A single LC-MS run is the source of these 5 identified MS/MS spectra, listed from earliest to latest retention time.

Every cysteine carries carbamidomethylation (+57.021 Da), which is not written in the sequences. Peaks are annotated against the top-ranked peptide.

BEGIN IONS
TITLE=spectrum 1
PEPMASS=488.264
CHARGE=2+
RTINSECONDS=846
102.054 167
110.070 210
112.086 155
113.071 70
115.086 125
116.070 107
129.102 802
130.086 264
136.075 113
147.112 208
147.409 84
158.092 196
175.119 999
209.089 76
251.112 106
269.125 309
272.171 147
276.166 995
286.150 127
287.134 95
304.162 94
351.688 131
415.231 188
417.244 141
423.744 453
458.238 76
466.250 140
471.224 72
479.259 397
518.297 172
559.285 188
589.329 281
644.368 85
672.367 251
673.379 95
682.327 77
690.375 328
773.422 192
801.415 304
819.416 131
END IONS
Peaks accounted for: 175.119 = y1 | 304.162 = y2 | 417.244 = y3 | 518.297 = y4 | 589.329 = y5 | 690.375 = y6 | 423.744 = y7²⁺ | 286.150 = b2 | 458.238 = b4 | 559.285 = b5 | 672.367 = b6 | 801.415 = b7 | 158.092 = y1-NH3 | 287.134 = y2-NH3 | 415.231 = y7-NH3²⁺ | 269.125 = b2-NH3 | 102.054 = a1 | 479.259 = p-H2O²⁺ | 112.086 = R-NH3 immonium
ID: ERTATLER - secure
Modifications: none; Calculated mass: 974.5145 Da

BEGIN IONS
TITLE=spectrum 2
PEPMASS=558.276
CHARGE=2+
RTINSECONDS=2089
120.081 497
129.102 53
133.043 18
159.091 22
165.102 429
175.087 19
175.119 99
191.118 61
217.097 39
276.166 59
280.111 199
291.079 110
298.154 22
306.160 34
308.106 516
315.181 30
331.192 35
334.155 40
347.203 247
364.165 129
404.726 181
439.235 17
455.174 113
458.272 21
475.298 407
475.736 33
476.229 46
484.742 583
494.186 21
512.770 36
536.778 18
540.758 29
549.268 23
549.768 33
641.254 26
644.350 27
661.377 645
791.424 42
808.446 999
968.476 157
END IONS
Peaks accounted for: 175.119 = y1 | 276.166 = y2 | 347.203 = y3 | 475.298 = y4 | 661.377 = y5 | 331.192 = y5²⁺ | 808.446 = y6 | 404.726 = y6²⁺ | 968.476 = y7 | 484.742 = y7²⁺ | 308.106 = b2 | 455.174 = b3 | 641.254 = b4 | 458.272 = y4-NH3 | 644.350 = y5-NH3 | 791.424 = y6-NH3 | 475.736 = y7-H2O²⁺ | 476.229 = y7-NH3²⁺ | 280.111 = a2 | 549.268 = p-H2O²⁺ | 549.768 = p-NH3²⁺ | 306.160 = internal FW-CO | 315.181 = internal WK | 334.155 = internal FW | 494.186 = internal CFW | 120.081 = F immonium | 133.043 = C(cam) immonium | 159.091 = W immonium
ID: FCFWKATR - secure
Modifications: only the fixed ones; Calculated mass: 1114.5382 Da

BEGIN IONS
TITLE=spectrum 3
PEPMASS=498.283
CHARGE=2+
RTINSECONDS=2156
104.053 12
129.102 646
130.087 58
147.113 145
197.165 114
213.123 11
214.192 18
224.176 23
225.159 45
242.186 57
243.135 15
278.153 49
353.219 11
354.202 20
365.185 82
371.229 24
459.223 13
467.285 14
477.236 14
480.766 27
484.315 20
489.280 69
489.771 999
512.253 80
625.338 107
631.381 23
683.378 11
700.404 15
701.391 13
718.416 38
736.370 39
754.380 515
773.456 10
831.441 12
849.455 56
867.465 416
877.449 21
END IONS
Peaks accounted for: 147.113 = y1 | 278.153 = y2 | 365.185 = y3 | 512.253 = y4 | 625.338 = y5 | 754.380 = y6 | 867.465 = y7 | 242.186 = b2 | 371.229 = b3 | 484.315 = b4 | 631.381 = b5 | 718.416 = b6 | 849.455 = b7 | 129.102 = y1-H2O | 130.087 = y1-NH3 | 736.370 = y6-H2O | 224.176 = b2-H2O | 225.159 = b2-NH3 | 353.219 = b3-H2O | 354.202 = b3-NH3 | 467.285 = b4-NH3 | 700.404 = b6-H2O | 701.391 = b6-NH3 | 831.441 = b7-H2O | 214.192 = a2 | 489.280 = p-H2O²⁺ | 489.771 = p-NH3²⁺ | 243.135 = internal IE | 477.236 = internal ELFS | 104.053 = M immonium
ID: KIELFSMK - secure
Modifications: none; Calculated mass: 994.5521 Da

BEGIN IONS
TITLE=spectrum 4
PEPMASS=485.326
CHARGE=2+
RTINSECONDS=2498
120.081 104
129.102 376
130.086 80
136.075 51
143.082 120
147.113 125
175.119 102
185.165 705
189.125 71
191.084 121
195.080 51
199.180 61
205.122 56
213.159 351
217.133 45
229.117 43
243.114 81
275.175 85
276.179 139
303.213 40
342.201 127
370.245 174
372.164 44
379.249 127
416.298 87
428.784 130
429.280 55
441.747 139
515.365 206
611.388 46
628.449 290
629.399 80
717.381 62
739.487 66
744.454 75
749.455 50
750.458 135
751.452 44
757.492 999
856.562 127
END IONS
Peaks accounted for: 147.113 = y1 | 303.213 = y2 | 416.298 = y3 | 515.365 = y4 | 628.449 = y5 | 757.492 = y6 | 379.249 = y6²⁺ | 856.562 = y7 | 428.784 = y7²⁺ | 213.159 = b2 | 342.201 = b3 | 129.102 = y1-H2O | 130.086 = y1-NH3 | 739.487 = y6-H2O | 370.245 = y6-H2O²⁺ | 185.165 = a2 | 229.117 = internal VE
ID: LVELVLRK - secure
Modifications: none; Calculated mass: 968.6383 Da

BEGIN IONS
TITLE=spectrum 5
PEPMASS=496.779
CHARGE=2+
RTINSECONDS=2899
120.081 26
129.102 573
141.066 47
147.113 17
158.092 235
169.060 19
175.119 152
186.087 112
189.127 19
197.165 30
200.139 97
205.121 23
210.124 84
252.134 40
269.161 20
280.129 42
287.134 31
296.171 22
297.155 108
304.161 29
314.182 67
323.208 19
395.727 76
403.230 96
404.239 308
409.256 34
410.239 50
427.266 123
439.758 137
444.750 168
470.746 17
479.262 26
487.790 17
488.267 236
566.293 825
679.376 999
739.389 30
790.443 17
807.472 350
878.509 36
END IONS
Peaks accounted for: 175.119 = y1 | 304.161 = y2 | 403.230 = y3 | 566.293 = y4 | 679.376 = y5 | 807.472 = y6 | 404.239 = y6²⁺ | 878.509 = y7 | 439.758 = y7²⁺ | 186.087 = b2 | 314.182 = b3 | 427.266 = b4 | 287.134 = y2-NH3 | 790.443 = y6-NH3 | 395.727 = y6-NH3²⁺ | 169.060 = b2-NH3 | 296.171 = b3-H2O | 297.155 = b3-NH3 | 409.256 = b4-H2O | 410.239 = b4-NH3 | 158.092 = a2 | 488.267 = p-NH3²⁺ | 200.139 = internal AK
ID: NAKIYVER - secure
Modifications: none; Calculated mass: 991.5451 Da

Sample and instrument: The sample: run type: standard. Precursors were fragmented using HCD. These are synthetic peptides, not a digest.